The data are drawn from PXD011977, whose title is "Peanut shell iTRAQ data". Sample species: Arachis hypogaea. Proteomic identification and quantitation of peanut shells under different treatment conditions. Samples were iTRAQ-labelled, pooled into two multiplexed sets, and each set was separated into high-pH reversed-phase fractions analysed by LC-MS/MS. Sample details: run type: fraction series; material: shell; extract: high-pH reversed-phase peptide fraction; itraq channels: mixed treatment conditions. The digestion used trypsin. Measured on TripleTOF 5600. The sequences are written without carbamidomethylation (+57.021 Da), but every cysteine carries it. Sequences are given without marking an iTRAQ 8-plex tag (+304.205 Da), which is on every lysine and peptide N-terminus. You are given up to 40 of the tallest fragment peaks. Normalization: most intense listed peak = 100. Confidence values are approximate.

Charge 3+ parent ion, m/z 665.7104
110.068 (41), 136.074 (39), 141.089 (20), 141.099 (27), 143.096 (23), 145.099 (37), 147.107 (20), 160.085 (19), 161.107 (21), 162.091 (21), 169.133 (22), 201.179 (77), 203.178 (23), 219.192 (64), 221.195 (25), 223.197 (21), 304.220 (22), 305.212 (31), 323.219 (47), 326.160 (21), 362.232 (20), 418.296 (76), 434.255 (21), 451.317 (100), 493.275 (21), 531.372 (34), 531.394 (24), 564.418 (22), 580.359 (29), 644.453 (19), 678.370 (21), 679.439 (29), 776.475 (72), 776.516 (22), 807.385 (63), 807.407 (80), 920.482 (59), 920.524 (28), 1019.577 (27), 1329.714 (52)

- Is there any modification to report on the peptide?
  The answer is no.

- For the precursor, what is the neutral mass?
  1994.109 Da = 3 × (m/z − 1.00728).

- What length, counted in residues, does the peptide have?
  14 residues in total.

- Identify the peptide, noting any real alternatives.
  GMAGGELVVTPVEK [0.99]

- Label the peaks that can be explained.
  - 451.32: y1+
- 807.41: b6+
- 776.48: y4+
- 920.48: b7+
- 305.21: cleaved tag
- 580.36: y2+
- 679.44: y3+
- 493.28: b2+
- 362.23: b1+

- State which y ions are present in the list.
  y1, y2, y3 and y4.

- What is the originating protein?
  glutamate synthase (ferredoxin) (Ahy_B06g080360, A0A444YHX7), residues 1473 to 1486 (other genes whose proteins hold it: 1).

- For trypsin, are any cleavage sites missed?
  No missed sites.

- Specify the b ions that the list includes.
  b1, b2, b6 and b7.